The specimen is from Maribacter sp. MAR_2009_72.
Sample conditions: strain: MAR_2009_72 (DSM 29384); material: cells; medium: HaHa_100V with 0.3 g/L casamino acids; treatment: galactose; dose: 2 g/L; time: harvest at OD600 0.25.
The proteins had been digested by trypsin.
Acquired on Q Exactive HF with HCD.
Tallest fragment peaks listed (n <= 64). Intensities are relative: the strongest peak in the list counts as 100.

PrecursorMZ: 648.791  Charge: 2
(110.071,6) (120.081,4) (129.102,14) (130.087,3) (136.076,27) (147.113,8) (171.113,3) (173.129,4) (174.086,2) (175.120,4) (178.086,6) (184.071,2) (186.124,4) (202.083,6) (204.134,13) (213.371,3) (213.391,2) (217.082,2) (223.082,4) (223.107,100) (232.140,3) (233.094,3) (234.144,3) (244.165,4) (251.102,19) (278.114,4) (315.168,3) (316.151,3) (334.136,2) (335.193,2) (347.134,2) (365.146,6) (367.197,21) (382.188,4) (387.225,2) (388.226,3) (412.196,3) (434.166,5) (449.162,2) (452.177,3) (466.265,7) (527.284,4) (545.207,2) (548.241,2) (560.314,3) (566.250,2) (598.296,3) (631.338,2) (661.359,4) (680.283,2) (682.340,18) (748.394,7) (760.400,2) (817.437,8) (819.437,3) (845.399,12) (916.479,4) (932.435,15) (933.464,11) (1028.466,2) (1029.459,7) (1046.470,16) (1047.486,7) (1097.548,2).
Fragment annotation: 147.113 -> y1, 204.134 -> y2, 367.197 -> y3, 466.265 -> y4, 682.340 -> y6, 845.399 -> y7, 932.435 -> y8, 1046.470 -> y9, 251.102 -> b2, 365.146 -> b3, 452.177 -> b4, 129.102 -> y1-H2O, 130.087 -> y1-NH3, 186.124 -> y2-H2O, 1028.466 -> y9-H2O, 1029.459 -> y9-NH3, 233.094 -> b2-H2O, 347.134 -> b3-H2O, 434.166 -> b4-H2O, 223.107 -> a2, 174.086 -> int(NS-CO), 184.071 -> int(NS-H2O), 202.083 -> int(NS), 217.082 -> int(SE), 278.114 -> int(YN), 316.151 -> int(SEV), 136.076 -> Imm-Y
Top hit: SYNSYSEVYGK (secure)
Molecular formula: C58H81N13O21; Calculated monoisotopic mass: 1295.5670 Da; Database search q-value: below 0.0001; Measured neutral mass: 1295.567 Da